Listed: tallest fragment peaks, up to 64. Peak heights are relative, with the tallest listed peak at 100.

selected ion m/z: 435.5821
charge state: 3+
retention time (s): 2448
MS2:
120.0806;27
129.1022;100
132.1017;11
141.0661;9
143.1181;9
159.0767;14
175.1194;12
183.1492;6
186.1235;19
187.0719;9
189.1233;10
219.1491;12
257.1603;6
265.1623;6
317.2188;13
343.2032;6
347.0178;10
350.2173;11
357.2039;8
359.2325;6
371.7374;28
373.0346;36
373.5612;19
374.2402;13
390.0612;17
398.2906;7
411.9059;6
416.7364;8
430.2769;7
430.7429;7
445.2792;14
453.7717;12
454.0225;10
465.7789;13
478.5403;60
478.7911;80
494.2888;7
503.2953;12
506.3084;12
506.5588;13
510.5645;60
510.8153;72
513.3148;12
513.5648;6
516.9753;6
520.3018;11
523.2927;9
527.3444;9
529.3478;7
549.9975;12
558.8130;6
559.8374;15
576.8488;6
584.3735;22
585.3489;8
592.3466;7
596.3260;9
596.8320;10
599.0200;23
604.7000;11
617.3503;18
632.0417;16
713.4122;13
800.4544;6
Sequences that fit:
#1 ADLRKEFAGKGL, secure, 99%
Mods: none; Theoretical neutral mass: 1303.7248 Da; Error: -0.3 ppm; Intensity explained: 20%; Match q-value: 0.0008; Protein: Phosphomannomutase 2 (PMM2, O15305)
Fragment annotation:
imm. F: 120.0806
y1+: 132.1017
a2+: 159.0767
b2+: 187.0719
y2+: 189.1233
y3+: 317.2188
b6++: 357.2039
y10+++: 373.5612
y4+: 374.2402
y11+++: 411.9059
y8-NH3++: 416.7364
y5+: 445.2792
y9-H2O++: 494.2888
y9++: 503.2953
b10++: 558.8130
y10++: 559.8374
y6+: 592.3466
y11++: 617.3503

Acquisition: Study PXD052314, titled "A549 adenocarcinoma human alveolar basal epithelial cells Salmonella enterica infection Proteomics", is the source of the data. The study's record names Escherichia coli and Homo sapiens. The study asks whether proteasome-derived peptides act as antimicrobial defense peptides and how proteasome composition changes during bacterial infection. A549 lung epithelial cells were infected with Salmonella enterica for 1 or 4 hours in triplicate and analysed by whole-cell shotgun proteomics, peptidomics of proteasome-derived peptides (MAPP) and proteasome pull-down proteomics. Sample conditions: strain: A549; material: cells. No protease digestion was performed before the peptides were measured. Run on Orbitrap Exploris 480, fragmented with HCD.